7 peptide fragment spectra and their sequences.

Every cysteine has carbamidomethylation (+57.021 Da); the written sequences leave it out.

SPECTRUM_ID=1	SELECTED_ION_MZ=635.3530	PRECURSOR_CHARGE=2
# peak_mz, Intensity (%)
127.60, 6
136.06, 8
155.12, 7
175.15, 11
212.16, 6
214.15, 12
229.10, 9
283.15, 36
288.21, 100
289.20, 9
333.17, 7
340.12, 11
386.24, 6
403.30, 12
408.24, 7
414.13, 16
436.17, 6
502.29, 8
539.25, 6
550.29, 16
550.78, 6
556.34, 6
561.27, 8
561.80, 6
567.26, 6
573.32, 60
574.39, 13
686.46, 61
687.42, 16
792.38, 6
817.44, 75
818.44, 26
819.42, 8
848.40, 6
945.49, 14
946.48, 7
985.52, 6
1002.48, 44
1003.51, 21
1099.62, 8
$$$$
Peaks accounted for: 175.15 y1 | 288.21 y2 | 386.24 y3-NH3 | 403.30 y3 | 436.17 b5-NH3 | 502.29 y4 | 550.29 y10²⁺ | 567.26 b6-NH3 | 573.32 y5 | 574.39 y5+i | 686.46 y6 | 687.42 y6+i | 817.44 y7 | 818.44 y7+i | 945.49 y8 | 946.48 y8+i | 985.52 y9-NH3 | 1002.48 y9 | 1003.51 y9+i | 1099.62 y10
Putative peptide: LGPGQMIAVDLR
P(correct): 99%
Chemical formula: C55H96N16O16S; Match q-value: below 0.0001

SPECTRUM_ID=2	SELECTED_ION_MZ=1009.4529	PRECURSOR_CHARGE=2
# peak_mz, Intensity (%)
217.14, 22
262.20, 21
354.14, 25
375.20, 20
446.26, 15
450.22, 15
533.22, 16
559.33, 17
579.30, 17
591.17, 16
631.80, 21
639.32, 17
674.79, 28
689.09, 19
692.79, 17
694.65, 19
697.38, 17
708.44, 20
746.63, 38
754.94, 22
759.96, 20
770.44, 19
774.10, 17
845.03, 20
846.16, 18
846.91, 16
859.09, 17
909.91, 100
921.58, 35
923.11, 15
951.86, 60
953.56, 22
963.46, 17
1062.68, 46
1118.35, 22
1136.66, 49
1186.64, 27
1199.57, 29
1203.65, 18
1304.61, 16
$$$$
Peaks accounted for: 217.14 b2 | 262.20 y2 | 375.20 y3 | 446.26 y4 | 533.22 y5 | 559.33 b5 | 953.56 y8 | 1186.64 y10-NH3 | 1203.65 y10 | 1304.61 b11-H2O
Putative peptide: SEVENQQYSEQYSAIDK
P(correct): 90%
Chemical formula: C85H128N22O35; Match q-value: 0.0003

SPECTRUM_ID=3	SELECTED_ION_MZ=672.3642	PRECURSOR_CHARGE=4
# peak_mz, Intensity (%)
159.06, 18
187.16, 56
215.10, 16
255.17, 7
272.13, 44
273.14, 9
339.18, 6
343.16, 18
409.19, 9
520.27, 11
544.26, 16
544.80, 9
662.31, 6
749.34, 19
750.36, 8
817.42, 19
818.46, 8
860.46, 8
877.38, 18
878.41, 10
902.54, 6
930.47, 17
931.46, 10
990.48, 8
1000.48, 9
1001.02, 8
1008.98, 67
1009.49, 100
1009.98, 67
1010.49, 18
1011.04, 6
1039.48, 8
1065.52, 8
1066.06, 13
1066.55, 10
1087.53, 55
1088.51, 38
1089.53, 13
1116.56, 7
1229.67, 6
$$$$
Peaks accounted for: 159.06 imm(W) | 187.16 a2 | 215.10 b2 | 255.17 b3-NH3 | 272.13 b3 | 343.16 a4 | 544.26 y10²⁺ | 662.31 y6 | 749.34 y7 | 750.36 y7+i | 877.38 y8 | 878.41 y8+i | 990.48 y9 | 1000.48 y18-NH3²⁺ or y18-H2O²⁺ | 1009.49 y18²⁺ | 1066.06 y19²⁺ | 1087.53 y10 | 1088.51 y10+i
Putative peptide: DVGVWLPSLRPEHIPLQSSLESAR
P(correct): 90%
Chemical formula: C120H192N34O36; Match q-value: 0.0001

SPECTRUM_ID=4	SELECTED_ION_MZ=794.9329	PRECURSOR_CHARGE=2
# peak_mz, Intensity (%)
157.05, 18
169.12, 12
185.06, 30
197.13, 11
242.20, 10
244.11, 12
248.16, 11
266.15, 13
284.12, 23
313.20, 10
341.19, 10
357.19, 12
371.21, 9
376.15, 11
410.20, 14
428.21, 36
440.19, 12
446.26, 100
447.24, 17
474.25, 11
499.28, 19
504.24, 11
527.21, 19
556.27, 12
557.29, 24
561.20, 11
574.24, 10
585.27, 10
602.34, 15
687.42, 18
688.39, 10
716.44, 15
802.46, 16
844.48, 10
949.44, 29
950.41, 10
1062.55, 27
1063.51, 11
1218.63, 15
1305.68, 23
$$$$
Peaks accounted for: 157.05 a2 | 185.06 b2 | 248.16 y2 | 266.15 b3-H2O | 284.12 b3 | 371.21 b4 | 410.20 b5-H2O | 428.21 b5 | 446.26 y4 | 447.24 y4+i | 499.28 a6 | 527.21 b6 | 556.27 y5-H2O | 557.29 y5-NH3 | 574.24 y5 | 687.42 y6 | 688.39 y6+i | 802.46 y7 | 949.44 y8 | 950.41 y8+i | 1062.55 y9 | 1063.51 y9+i | 1218.63 y11 | 1305.68 y12
Putative peptide: SPVSGVIFDLQPTTK
P(correct): 99%
Chemical formula: C72H117N17O23; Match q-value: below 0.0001

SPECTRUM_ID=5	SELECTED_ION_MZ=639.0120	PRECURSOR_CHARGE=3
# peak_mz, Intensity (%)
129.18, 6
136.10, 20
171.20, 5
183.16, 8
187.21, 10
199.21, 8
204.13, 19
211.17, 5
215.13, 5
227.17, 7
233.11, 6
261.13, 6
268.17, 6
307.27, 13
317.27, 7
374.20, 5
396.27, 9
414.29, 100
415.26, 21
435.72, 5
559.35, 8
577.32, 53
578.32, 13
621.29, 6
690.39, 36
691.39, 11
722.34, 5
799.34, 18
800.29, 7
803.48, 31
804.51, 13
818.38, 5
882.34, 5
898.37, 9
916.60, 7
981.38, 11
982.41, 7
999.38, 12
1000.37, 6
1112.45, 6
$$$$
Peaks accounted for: 129.18 y1-H2O | 136.10 imm(Y) | 204.13 y2 | 261.13 b2-NH3 | 317.27 y3 | 396.27 y4-H2O | 414.29 y4 | 415.26 y4+i | 559.35 y5-H2O or y10²⁺ | 577.32 y5 | 578.32 y5+i | 690.39 y6 | 691.39 y6+i | 799.34 b6 | 800.29 b6+i | 803.48 y7 | 804.51 y7+i | 898.37 b7 | 916.60 y8 | 981.38 b8-H2O | 999.38 b8 | 1000.37 b8+i | 1112.45 b9
Putative peptide: YNKYDDVTLLLYPLGK
P(correct): 99%
Chemical formula: C91H139N19O26; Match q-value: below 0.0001

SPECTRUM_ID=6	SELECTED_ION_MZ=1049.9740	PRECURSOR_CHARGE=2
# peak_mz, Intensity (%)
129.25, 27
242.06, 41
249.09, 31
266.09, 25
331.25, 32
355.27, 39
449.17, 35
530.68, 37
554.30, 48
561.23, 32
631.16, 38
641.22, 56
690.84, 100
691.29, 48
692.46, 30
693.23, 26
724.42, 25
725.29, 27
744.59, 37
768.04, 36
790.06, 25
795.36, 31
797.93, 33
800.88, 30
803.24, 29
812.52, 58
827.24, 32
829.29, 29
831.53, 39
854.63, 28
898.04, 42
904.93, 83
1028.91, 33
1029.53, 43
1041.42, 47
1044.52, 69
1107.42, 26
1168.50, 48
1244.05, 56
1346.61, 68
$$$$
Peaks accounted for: 129.25 y1-H2O | 242.06 y2-H2O | 249.09 b2-NH3 | 266.09 b2 | 331.25 y3 | 530.68 b9²⁺ | 561.23 y5 | 641.22 b5 | 724.42 y6
Putative peptide: HQMEDYQGAISDYTEAIK
P(correct): 90%
Chemical formula: C90H135N23O33S; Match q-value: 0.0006

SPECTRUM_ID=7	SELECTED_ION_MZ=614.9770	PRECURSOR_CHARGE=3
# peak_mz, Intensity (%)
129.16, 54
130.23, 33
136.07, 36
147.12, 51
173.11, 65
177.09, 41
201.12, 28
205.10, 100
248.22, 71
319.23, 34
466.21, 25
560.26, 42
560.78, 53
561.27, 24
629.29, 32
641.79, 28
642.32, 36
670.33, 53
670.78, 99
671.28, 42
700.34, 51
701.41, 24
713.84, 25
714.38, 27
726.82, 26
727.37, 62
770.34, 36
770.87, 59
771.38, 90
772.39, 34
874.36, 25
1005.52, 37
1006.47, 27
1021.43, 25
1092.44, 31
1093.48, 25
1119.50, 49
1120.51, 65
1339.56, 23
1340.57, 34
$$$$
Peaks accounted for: 129.16 y1-H2O | 136.07 imm(Y) | 147.12 y1 | 177.09 a2 | 205.10 b2 | 248.22 y2 | 319.23 y3 | 466.21 y4 | 560.26 y11²⁺ | 629.29 y5 | 641.79 y12²⁺ | 670.78 y13²⁺ | 700.34 y6 | 701.41 y6+i | 726.82 y14²⁺ | 770.87 y15²⁺ | 771.38 y7 | 772.39 y7+i | 1005.52 y9 | 1006.47 y9+i | 1119.50 y11 | 1339.56 y13
Putative peptide: FGVSLGYGGPHAAYFATK
P(correct): 99%
Chemical formula: C88H123N21O23; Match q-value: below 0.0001

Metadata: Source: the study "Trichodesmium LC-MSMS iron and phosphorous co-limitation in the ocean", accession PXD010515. The origin of the sample is Trichodesmium erythraeum IMS101. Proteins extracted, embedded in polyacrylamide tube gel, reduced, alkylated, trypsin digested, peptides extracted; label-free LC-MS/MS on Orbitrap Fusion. Conditions of this sample: strain: IMS101. The protease used was trypsin. Spectrometer: Orbitrap Fusion. Fragment masses are of low resolution, good to about 0.5 m/z.